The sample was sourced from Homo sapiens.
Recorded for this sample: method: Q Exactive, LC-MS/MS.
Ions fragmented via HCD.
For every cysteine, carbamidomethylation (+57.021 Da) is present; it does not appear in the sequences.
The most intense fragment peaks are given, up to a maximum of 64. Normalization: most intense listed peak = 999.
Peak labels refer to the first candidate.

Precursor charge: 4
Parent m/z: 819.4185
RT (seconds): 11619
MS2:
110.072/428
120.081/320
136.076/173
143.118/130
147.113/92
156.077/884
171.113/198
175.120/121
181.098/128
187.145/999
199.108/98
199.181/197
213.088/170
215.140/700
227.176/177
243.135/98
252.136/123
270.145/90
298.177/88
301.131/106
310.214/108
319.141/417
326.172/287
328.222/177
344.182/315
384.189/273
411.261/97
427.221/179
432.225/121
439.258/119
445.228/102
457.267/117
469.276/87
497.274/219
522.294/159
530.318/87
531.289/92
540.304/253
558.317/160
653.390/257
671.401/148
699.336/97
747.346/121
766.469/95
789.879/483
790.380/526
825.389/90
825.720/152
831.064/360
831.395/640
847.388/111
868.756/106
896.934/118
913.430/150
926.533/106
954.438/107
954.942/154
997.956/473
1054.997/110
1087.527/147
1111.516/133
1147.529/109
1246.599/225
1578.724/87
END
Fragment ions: {"a2+": 187.145, "y1+": 156.077, "b2+": 215.140, "y22+++ 13C": 831.395, "y13++ 13C": 790.380, "y13++": 789.879, "y17++": 997.956, "imm. H": 110.072, "y2+": 319.141, "y22+++": 831.064, "b3+": 344.182, "b3-H2O+": 326.172, "internal PTAN": 384.189, "b6-H2O+": 653.390, "b5-H2O+": 540.304, "internal PTANI": 497.274, "internal PT-CO": 171.113, "internal LL-CO": 199.181, "b4-H2O+": 427.221, "internal TLL": 328.222, "internal LL": 227.176, "imm. Y": 136.076, "internal DP": 213.088, "b5+": 558.317, "y16++ 13C": 954.942, "b6+": 671.401, "y19++": 1111.516, "internal PT-H2O": 181.098, "internal PTA-H2O": 252.136, "y3+": 432.225, "y15++": 896.934, "internal LETL": 457.267, "y14++": 847.388, "internal TLL-H2O": 310.214, "y16++": 954.438, "y2-H2O+": 301.131, "y23+++": 868.756, "b4+": 445.228, "internal PT": 199.108, "internal LE": 243.135, "b7-H2O+": 766.469, "y4+": 531.289, "internal PTA": 270.145, "a5+": 530.318}
Sequences that fit:
  TLETLLLPTANISDVDPAHAQHYQDVLYH (very strong, 99%)
Modifications: none | Elemental formula: C147H224N38O47 | Calculated mass: 3273.6306 Da | Backbone bonds with an ion: 16 of 28 | Protein match: Ras GTPase-activating-like protein IQGAP2 (IQGAP2, Q13576) | Species: Homo sapiens | Observed mass: 3273.645 Da